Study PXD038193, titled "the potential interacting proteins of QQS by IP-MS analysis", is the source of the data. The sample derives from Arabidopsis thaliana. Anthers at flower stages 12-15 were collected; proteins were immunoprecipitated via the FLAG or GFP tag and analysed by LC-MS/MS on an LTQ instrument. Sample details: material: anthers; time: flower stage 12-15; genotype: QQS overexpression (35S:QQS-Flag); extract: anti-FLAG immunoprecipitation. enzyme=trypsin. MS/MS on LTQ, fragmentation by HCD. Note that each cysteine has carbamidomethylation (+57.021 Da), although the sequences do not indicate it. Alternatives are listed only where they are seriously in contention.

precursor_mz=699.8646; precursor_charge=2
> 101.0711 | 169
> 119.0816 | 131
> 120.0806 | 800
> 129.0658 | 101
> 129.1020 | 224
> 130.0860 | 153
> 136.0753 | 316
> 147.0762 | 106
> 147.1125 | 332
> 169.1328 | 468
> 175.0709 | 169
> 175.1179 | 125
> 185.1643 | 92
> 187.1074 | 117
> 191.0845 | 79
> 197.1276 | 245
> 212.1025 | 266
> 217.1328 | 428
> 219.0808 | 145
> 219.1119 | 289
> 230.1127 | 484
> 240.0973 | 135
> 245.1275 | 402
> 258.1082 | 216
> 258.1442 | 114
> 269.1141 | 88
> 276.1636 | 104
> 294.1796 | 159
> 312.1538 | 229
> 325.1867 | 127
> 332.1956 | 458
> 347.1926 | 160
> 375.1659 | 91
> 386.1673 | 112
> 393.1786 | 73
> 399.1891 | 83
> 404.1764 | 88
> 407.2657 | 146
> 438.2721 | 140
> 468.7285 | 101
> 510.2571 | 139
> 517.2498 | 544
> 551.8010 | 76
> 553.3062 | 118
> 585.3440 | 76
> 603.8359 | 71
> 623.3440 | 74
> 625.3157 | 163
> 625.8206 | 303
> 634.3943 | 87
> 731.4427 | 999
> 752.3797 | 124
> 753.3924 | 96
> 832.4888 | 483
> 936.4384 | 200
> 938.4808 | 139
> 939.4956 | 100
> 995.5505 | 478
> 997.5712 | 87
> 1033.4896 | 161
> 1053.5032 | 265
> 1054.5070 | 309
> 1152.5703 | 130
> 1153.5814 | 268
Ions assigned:
| m/z | ion |
|---|---|
| 147.1125 | y1 |
| 294.1796 | y2 |
| 407.2657 | y3 |
| 634.3943 | y6 |
| 731.4427 | y7 |
| 832.4888 | y8 |
| 995.5505 | y9 |
| 175.0709 | b2 |
| 404.1764 | b4 |
| 129.1020 | y1-18 |
| 130.0860 | y1-17 |
| 553.3062 | y10-18^2 |
| 258.1082 | b3-18 |
| 386.1673 | b4-18 |
| 147.0762 | a2 |
| 212.1025 | int. PGG |
| 325.1867 | int. PGGL |
| 375.1659 | int. TQY-18 |
| 393.1786 | int. TQY |
| 438.2721 | int. PGGLL |
| 101.0711 | Q immonium |
| 120.0806 | F immonium |
| 136.0753 | Y immonium |
First choice: SSTQYTPGGLLFK
Assignment confidence: 0.99
PTMs: none
Molecular formula: C64H99N15O20
Calculated monoisotopic mass: 1397.7191 Da
Error: -3.2 ppm
Matched intensity: 43%